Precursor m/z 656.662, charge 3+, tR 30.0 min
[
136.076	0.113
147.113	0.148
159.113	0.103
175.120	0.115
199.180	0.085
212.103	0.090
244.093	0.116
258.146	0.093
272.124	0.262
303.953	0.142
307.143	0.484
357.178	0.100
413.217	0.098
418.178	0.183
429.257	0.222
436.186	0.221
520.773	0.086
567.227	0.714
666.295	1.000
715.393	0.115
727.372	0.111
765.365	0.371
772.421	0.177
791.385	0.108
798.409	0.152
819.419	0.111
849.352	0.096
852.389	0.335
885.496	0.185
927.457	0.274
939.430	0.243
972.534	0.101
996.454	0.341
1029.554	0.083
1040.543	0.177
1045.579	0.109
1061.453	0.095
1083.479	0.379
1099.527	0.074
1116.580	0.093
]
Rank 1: not identified
Observed mass: 1966.964 Da

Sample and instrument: Sample: Mus musculus. Protease: trypsin. Peptides were fragmented with HCD and the spectra were recorded on Q Exactive HF.